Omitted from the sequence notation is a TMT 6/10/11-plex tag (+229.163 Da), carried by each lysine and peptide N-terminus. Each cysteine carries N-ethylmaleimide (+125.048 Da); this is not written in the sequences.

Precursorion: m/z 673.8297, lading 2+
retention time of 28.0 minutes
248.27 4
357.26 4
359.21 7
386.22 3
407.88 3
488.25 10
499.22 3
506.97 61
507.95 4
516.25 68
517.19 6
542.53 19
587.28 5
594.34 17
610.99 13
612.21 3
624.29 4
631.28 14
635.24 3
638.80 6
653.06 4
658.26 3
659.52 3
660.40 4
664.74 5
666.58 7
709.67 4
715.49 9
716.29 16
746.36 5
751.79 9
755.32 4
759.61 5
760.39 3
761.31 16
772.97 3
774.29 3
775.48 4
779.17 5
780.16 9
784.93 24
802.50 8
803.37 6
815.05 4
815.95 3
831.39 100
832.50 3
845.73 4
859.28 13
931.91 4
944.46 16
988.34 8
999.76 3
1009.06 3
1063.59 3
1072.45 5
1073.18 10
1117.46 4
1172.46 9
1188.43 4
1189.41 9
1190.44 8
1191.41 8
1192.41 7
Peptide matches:
* EEVEDLCR (0.99)
Formula: C53[13C]4H92N13[15N]O21S; Calculated monoisotopic mass: 1345.6387 Da; Backbone bonds with an ion: 7 of 7; From protein: Delta-1-pyrroline-5-carboxylate synthase (Aldh18a1, Q9Z110); Organism: Mus musculus; Order not fixed by the main ion series: none
Labelled peaks: 516.25 -> y3; 631.28 -> y4; 859.28 -> y6; 988.34 -> y7; 359.21 -> b1; 488.25 -> b2; 587.28 -> b3; 716.29 -> b4; 831.39 -> b5; 944.46 -> b6; 1172.46 -> b7; 386.22 -> y2-NH3; 499.22 -> y3-NH3; 517.19 -> y3+i; 832.50 -> b5+i

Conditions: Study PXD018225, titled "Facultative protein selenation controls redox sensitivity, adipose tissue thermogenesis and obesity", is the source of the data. In terms of species, the sample is from Mus musculus. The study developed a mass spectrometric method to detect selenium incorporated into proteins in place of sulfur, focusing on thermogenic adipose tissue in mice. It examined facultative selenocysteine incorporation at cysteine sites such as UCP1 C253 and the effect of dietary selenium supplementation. For digestion, trypsin was used. Instrument = LTQ Orbitrap Velos; fragmentation = CID. Fragment tolerance: 0.5 m/z.